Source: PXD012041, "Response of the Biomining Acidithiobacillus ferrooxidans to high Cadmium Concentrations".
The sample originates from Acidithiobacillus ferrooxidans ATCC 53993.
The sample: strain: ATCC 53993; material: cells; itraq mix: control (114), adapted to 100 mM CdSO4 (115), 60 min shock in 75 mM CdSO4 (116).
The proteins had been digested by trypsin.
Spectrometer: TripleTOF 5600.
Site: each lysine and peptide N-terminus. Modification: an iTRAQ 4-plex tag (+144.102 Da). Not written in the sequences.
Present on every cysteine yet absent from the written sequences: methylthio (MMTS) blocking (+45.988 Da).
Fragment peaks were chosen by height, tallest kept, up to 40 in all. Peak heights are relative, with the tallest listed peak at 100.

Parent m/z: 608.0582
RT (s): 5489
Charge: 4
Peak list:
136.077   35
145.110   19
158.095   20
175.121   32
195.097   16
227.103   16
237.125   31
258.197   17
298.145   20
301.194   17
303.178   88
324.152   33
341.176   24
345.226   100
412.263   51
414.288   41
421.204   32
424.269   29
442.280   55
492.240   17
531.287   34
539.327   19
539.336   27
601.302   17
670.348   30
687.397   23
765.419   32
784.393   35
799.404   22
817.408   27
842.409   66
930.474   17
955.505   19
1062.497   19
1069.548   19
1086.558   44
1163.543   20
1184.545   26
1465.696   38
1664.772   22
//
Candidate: ISPPPEAQTYDNIGDRLDGAR
Estimated probability: 0.99
PTMs: only the fixed ones; Intensity explained: 68%; Backbone bonds with an ion: 12 of 20; Protein match: phospholipase C (DN052_14520, A0A2W1KLD3); Location: 293-313; Protein's organism: Acidithiobacillus ferrooxidans
Peak labels: 136.077 (Imm-Y), 145.110 (intact tag), 158.095 (y1-NH3), 175.121 (y1), 227.103 (int(PE)), 258.197 (b1), 303.178 (y3), 345.226 (b2), 414.288 (a3), 424.269 (b3-H2O), 442.280 (b3), 531.287 (y5), 539.327 (b4), 601.302 (y11^2), 687.397 (y6), 765.419 (b6), 784.393 (y7-H2O), 842.409 (y8-NH3), 955.505 (y9-NH3), 1069.548 (y10-NH3), 1086.558 (y10), 1184.545 (y11-NH3), 1465.696 (y13), 1664.772 (y15)